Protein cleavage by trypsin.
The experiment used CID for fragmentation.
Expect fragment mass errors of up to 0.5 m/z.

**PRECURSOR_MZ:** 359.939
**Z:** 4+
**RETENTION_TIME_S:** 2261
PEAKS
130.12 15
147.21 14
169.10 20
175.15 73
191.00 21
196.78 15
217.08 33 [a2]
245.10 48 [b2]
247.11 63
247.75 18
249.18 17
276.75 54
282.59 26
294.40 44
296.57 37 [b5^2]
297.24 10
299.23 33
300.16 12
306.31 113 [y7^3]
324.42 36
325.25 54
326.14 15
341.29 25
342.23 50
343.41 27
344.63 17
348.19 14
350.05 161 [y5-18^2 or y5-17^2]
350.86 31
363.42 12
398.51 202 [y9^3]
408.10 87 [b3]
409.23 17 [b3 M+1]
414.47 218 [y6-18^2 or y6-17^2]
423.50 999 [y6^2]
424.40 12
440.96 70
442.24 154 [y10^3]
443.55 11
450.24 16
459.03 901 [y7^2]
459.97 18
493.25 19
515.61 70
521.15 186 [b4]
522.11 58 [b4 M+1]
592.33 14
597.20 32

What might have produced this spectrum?
IMYLAEEHFRK
Reliability: near certain, 99%
Other candidates: none in contention

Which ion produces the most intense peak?
Assignment for m/z 423.50: y6^2, i.e. the last 6 residues (EEHFRK), charge 2+.

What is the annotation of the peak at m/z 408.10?
The ion observed at m/z 408.10 is b3. It represents the first 3 residues (IMY), charge 1+.